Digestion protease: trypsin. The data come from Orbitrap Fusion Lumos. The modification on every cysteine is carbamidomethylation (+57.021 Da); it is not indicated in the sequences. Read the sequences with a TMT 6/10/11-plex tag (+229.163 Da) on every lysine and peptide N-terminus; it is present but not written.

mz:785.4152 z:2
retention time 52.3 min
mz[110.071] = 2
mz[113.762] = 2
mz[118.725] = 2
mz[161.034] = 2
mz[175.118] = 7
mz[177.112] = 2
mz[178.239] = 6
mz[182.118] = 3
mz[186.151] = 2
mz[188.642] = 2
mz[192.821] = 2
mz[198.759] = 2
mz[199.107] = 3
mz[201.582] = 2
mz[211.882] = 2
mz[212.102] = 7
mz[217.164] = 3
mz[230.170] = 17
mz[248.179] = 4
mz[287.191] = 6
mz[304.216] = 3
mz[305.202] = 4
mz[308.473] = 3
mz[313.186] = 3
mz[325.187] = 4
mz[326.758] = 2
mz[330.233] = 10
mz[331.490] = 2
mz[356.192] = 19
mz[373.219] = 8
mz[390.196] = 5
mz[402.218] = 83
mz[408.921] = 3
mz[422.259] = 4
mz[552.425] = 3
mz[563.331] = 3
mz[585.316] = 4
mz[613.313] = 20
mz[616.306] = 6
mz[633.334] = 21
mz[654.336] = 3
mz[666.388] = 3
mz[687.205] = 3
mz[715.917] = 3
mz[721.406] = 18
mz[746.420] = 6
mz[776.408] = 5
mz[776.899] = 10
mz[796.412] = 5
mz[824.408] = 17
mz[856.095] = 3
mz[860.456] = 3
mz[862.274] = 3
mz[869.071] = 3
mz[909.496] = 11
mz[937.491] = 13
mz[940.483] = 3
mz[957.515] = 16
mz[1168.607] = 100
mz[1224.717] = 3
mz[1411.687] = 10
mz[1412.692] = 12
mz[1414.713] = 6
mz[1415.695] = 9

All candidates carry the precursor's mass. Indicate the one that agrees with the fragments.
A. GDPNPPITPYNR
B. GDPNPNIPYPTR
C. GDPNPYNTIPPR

Select B (GDPNPNIPYPTR). Matched b and y fragment ions: 7 for A, 12 for B and 7 for C.

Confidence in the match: 0.99
Ions assigned:
y1: 175.118
internal-PT: 199.107
internal-PN: 212.102
cleaved tag: 230.170
b1: 287.191
internal-PNI: 325.187
y3-NH3: 356.192
y3: 373.219
b2: 402.218
a4: 585.316
b4: 613.313
y5-NH3: 616.306
y5: 633.334
y6: 746.420
prec-H2O++: 776.408
prec-NH3++: 776.899
a6: 796.412
b6: 824.408
y7: 860.456
a7: 909.496
b7: 937.491
y8-NH3: 940.483
y8: 957.515
y10: 1168.607